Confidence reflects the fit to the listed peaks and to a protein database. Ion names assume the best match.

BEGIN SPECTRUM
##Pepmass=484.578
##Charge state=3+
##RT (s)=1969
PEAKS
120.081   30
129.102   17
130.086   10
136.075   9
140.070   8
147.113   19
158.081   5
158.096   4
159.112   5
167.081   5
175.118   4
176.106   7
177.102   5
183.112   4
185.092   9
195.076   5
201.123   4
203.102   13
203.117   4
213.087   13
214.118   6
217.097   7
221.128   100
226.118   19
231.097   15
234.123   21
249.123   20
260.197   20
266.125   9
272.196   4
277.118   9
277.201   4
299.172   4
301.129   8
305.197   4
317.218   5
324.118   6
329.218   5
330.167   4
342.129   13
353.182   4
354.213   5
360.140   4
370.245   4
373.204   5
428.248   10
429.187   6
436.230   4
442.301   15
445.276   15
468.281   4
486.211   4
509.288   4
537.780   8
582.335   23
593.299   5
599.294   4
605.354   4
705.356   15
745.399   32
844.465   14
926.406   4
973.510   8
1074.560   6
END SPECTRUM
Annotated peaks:
221.128  a2
745.399  y6
120.081  F immonium
582.335  y5
260.197  y2
249.123  b2
147.113  y1
129.102  y1-H2O
231.097  int(ET)
445.276  y4
844.465  y7
213.087  int(ET-H2O)
342.129  int(ETE-H2O)
203.102  int(ET-CO)
130.086  y1-NH3
428.248  y4-NH3
277.118  int(FE)
266.125  int(HQ)
136.075  Y immonium
973.510  y8
537.780  y9++
301.129  int(YH)
429.187  int(YHQ)
1074.560  y9
317.218  y3
593.299  y10-H2O++
373.204  y6++
159.112  y3++
330.167  int(TEV)
486.211  int(YHQG)
436.230  int(HQGL)
299.172  int(QGL)
360.140  int(ETE)
Top candidate: TFETEVYHQGLK
Estimated probability: 0.99
Calculated monoisotopic mass: 1450.7092 Da | Matched intensity: 70% | Organism: Homo sapiens

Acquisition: The sample derives from Homo sapiens. Recorded for this sample: clinical group: histologically normal; time: adult; material: monocytes; extract: basic reversed-phase peptide fractionation; method: basic reversed-phase fractionation, LTQ Orbitrap Elite; fraction: 18. The experiment used HCD for fragmentation.